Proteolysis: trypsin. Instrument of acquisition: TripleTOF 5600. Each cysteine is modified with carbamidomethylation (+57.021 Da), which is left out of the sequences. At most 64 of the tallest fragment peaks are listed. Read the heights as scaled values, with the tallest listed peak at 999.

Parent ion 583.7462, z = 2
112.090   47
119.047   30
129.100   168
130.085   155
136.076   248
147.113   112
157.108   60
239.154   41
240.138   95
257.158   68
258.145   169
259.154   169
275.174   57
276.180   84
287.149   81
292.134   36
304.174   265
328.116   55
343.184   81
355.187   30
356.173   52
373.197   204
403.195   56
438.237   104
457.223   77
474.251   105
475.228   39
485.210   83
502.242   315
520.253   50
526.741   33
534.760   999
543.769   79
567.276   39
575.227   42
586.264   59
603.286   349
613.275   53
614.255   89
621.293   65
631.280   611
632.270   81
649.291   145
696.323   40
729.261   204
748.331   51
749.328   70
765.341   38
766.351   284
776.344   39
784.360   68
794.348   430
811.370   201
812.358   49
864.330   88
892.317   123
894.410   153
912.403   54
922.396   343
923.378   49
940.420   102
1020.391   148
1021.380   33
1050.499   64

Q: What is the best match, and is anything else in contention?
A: RFS[+79.9663]EEYQK
Confidence: firm, 99%

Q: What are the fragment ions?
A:
mz,ion
147.113,y1
275.174,y2
438.237,y3
567.276,y4
696.323,y5
304.174,b2
729.261,b5
892.317,b6
1020.391,b7
130.085,y1-NH3
258.145,y2-NH3
765.341,y6-H3PO4
912.403,y7-H3PO4
287.149,b2-NH3
373.197,b3-H3PO4
502.242,b4-H3PO4
631.280,b5-H3PO4
794.348,b6-H3PO4
922.396,b7-H3PO4
276.180,a2
864.330,a6
534.760,parent-H3PO4++
575.227,parent-NH3++
136.076,Y immonium

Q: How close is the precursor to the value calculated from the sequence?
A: Theory gives m/z 583.7475; the error is then -2.3 ppm.

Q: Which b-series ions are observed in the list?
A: b2, b5, b6 and b7.

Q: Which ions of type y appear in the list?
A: y1, y2, y3, y4 and y5.